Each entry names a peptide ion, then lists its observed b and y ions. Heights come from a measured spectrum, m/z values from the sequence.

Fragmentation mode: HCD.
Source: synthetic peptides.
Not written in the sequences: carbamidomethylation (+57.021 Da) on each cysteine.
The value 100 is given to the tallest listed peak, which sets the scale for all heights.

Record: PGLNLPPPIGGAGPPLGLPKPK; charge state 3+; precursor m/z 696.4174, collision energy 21
	productMz: 147.113, ab: 2, id: y1
	productMz: 155.081, ab: 3, id: b2
	productMz: 244.166, ab: 3, id: y2
	productMz: 268.166, ab: 5, id: b3
	productMz: 382.208, ab: 8, id: b4
	productMz: 469.313, ab: 4, id: y4
	productMz: 473.808, ab: 29, id: y9++
	productMz: 495.293, ab: 36, id: b5
	productMz: 502.319, ab: 12, id: y10++
	productMz: 594.859, ab: 4, id: y13++
	productMz: 639.419, ab: 3, id: y6
	productMz: 748.453, ab: 5, id: y16++
	productMz: 796.980, ab: 100, id: y17++
	productMz: 849.556, ab: 5, id: y8
	productMz: 853.522, ab: 8, id: y18++
	productMz: 910.543, ab: 7, id: y19++
	productMz: 946.608, ab: 8, id: y9
	productMz: 1084.615, ab: 4, id: b12
	productMz: 1141.636, ab: 10, id: b13

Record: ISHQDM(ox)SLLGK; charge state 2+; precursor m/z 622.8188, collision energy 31
	productMz: 147.113, ab: 20, id: y1
	productMz: 204.134, ab: 62, id: y2
	productMz: 317.218, ab: 19, id: y3
	productMz: 338.182, ab: 14, id: b3
	productMz: 466.241, ab: 6, id: b4
	productMz: 522.761, ab: 100, id: y9++
	productMz: 566.277, ab: 56, id: y10++
	productMz: 581.268, ab: 6, id: b5
	productMz: 664.370, ab: 4, id: y6
	productMz: 779.397, ab: 16, id: y7
	productMz: 815.335, ab: 12, id: b7
	productMz: 907.455, ab: 28, id: y8
	productMz: 928.419, ab: 17, id: b8
	productMz: 1041.503, ab: 11, id: b9
	productMz: 1044.514, ab: 6, id: y9
	productMz: 1131.546, ab: 4, id: y10

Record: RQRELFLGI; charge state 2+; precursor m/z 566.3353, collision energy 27
	productMz: 132.102, ab: 32, id: y1
	productMz: 189.123, ab: 83, id: y2
	productMz: 285.659, ab: 34, id: b4++
	productMz: 302.207, ab: 42, id: y3
	productMz: 415.735, ab: 62, id: b6++
	productMz: 441.268, ab: 38, id: b3
	productMz: 472.277, ab: 100, id: b7++
	productMz: 500.788, ab: 79, id: b8++
	productMz: 975.562, ab: 33, id: y8

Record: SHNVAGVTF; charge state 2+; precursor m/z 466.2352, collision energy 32
	productMz: 166.086, ab: 100, id: y1
	productMz: 225.098, ab: 38, id: b2
	productMz: 255.127, ab: 1, id: b5++
	productMz: 267.134, ab: 75, id: y2
	productMz: 283.638, ab: 1, id: b6++
	productMz: 333.172, ab: 2, id: b7++
	productMz: 339.141, ab: 32, id: b3
	productMz: 383.696, ab: 8, id: b8++
	productMz: 438.210, ab: 35, id: b4
	productMz: 509.247, ab: 20, id: b5
	productMz: 566.268, ab: 64, id: b6
	productMz: 665.337, ab: 44, id: b7
	productMz: 766.384, ab: 6, id: b8

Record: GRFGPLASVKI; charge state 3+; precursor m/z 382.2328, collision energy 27
	productMz: 132.102, ab: 5, id: y1
	productMz: 209.614, ab: 1, id: b4++
	productMz: 214.130, ab: 3, id: b2
	productMz: 223.652, ab: 3, id: y4++
	productMz: 258.140, ab: 53, id: b5++
	productMz: 259.171, ab: 2, id: y5++
	productMz: 260.197, ab: 54, id: y2
	productMz: 314.682, ab: 7, id: b6++
	productMz: 359.265, ab: 12, id: y3
	productMz: 361.198, ab: 3, id: b3
	productMz: 364.239, ab: 1, id: y7++
	productMz: 392.750, ab: 2, id: y8++
	productMz: 418.220, ab: 100, id: b4
	productMz: 446.297, ab: 33, id: y4
	productMz: 515.273, ab: 4, id: b5
	productMz: 517.334, ab: 48, id: y5
	productMz: 628.357, ab: 37, id: b6
	productMz: 630.419, ab: 7, id: y6
	productMz: 699.394, ab: 4, id: b7
	productMz: 786.426, ab: 1, id: b8

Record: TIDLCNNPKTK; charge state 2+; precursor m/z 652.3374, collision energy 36
	productMz: 147.113, ab: 11, id: y1
	productMz: 215.139, ab: 50, id: b2
	productMz: 248.160, ab: 31, id: y2
	productMz: 330.166, ab: 63, id: b3
	productMz: 376.255, ab: 5, id: y3
	productMz: 431.216, ab: 6, id: y7++
	productMz: 473.308, ab: 83, id: y4
	productMz: 487.758, ab: 2, id: y8++
	productMz: 545.271, ab: 3, id: y9++
	productMz: 587.351, ab: 14, id: y5
	productMz: 701.394, ab: 26, id: y6
	productMz: 861.425, ab: 58, id: y7
	productMz: 974.509, ab: 31, id: y8
	productMz: 1089.536, ab: 100, id: y9

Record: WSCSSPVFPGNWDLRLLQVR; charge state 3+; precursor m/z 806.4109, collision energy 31
	productMz: 175.119, ab: 10, id: y1
	productMz: 274.119, ab: 10, id: b2
	productMz: 434.149, ab: 5, id: b3
	productMz: 449.303, ab: 10, id: y7++
	productMz: 506.817, ab: 1, id: y8++
	productMz: 521.181, ab: 1, id: b4
	productMz: 685.389, ab: 3, id: y11++
	productMz: 733.915, ab: 47, id: y12++
	productMz: 807.449, ab: 39, id: y13++
	productMz: 856.983, ab: 8, id: y14++
	productMz: 897.599, ab: 4, id: y7
	productMz: 905.510, ab: 100, id: y15++
	productMz: 949.026, ab: 30, id: y16++
	productMz: 992.542, ab: 30, id: y17++
	productMz: 1072.557, ab: 17, id: y18++
	productMz: 1116.073, ab: 14, id: y19++

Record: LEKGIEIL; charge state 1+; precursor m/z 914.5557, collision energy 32
	productMz: 243.134, ab: 23, id: b2
	productMz: 245.186, ab: 7, id: y2
	productMz: 371.229, ab: 16, id: b3
	productMz: 428.250, ab: 100, id: b4
	productMz: 541.334, ab: 89, id: b5
	productMz: 670.377, ab: 78, id: b6
	productMz: 672.429, ab: 51, id: y6
	productMz: 783.461, ab: 58, id: b7
	productMz: 801.472, ab: 7, id: y7